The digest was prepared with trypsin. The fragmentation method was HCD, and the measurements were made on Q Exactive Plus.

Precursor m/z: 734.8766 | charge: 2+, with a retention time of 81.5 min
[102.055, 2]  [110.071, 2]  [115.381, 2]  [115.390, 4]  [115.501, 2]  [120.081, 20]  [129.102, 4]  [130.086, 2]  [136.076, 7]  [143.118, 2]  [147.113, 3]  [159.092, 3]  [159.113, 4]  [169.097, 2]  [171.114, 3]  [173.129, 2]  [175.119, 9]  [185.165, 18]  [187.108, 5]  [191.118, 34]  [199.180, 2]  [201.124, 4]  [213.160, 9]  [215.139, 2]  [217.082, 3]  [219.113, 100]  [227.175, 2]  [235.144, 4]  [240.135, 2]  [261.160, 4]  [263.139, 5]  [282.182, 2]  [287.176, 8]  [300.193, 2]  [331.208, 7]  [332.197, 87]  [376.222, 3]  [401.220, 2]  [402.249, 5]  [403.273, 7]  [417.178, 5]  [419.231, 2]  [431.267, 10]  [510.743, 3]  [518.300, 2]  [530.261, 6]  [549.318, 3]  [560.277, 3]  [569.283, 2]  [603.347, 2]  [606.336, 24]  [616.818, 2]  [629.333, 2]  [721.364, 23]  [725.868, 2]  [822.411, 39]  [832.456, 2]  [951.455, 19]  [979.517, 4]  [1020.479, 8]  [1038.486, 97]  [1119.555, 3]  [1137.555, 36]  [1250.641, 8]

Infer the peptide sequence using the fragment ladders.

The 2+ precursor ion, m/z 734.8766, has neutral mass 1467.739 Da.

Reading the y ions from the C-terminus, with water plus a proton (19.018) as the start:
y1 175.119: +156.101 = R
y ion 331.208: +156.089 = a gap, perhaps R, or G + V
y ion 402.249: +71.041 = A
y ion 549.318: +147.069 = F
y ion 606.336: +57.018 = G
y ion 721.364: +115.028 = a mass that would fit D
y ion 822.411: +101.047 = T
y ion 951.455: +129.044 = E
y ion 1038.486: +87.031 = S
y ion 1137.555: +99.069 = V
y ion 1250.641: +113.086 = L/I
Between the last y ion and the whole peptide (MH+): 218.10 = a gap, perhaps A + F

b ions in order from the N-terminus, measured from a proton (1.007):
b2 219.113: +218.106 = a gap, perhaps A + F
b3 332.197: +113.084 = L/I
b4 431.267: +99.070 = V
b5 518.300: +87.033 = S

Together the steps give {218.106}LVSET{115.028}GFA{156.089}R, with each open stretch written as its mass. Each L may be isoleucine.

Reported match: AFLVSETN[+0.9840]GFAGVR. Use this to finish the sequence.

- AF: calculated 218.106, observed 218.106
- N[+0.9840]: calculated 115.027, observed 115.028
- GV: calculated 156.090, observed 156.089
Calculated mass 1467.736 Da; observed 1467.739 Da.

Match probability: 0.99
Ion assignments: y1 = 175.119 | y3 = 331.208 | y4 = 402.249 | y5 = 549.318 | y6 = 606.336 | y7 = 721.364 | y8 = 822.411 | y9 = 951.455 | y10 = 1038.486 | y11 = 1137.555 | y11^2 = 569.283 | y12 = 1250.641 | b2 = 219.113 | b3 = 332.197 | b4 = 431.267 | b5 = 518.300 | y10-H2O = 1020.479 | y10-H2O^2 = 510.743 | y11-H2O = 1119.555 | y11-H2O^2 = 560.277 | y12-H2O^2 = 616.818 | b6-H2O = 629.333 | a2 = 191.118 | a4 = 403.273 | precursor-H2O^2 = 725.868 | VS-CO internal = 159.113 | VS-H2O internal = 169.097 | LV-CO internal = 185.165 | VS internal = 187.108 | LV internal = 213.160 | SE internal = 217.082 | FL internal = 261.160 | LVS-H2O internal = 282.182 | LVS internal = 300.193 | immonium E = 102.055 | immonium F = 120.081